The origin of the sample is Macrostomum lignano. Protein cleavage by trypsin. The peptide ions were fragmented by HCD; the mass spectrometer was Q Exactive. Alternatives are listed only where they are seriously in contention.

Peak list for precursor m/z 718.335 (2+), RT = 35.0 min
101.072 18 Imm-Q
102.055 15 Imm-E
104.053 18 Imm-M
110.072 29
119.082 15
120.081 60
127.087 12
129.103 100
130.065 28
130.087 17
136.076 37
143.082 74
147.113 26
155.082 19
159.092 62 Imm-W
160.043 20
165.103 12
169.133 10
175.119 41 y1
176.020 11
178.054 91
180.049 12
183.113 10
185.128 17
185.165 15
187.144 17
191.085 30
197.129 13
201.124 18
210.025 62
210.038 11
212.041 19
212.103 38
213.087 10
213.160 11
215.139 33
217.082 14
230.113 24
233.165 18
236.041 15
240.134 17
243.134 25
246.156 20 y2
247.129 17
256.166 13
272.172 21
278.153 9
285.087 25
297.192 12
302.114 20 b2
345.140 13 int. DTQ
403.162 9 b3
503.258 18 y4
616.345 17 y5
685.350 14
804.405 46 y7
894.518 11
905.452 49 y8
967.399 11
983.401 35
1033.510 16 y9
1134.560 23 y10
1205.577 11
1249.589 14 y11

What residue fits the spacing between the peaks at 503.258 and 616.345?
Observed difference: 113.087. Matching residue: leucine or isoleucine (L/I). Residue mass: 113.084.

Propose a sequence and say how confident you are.
- WDTQTGMIQEAR - confident

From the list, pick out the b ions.
b2 and b3.

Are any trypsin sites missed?
None were missed.

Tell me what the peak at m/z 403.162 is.
The annotation at m/z 403.162 is b3, which stands for the first 3 residues (WDT), charge 1+.

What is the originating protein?
DHC_N2 domain-containing protein (A0A1I8JH23), residues 3879 to 3890; the same sequence is also encoded elsewhere (other genes: 1).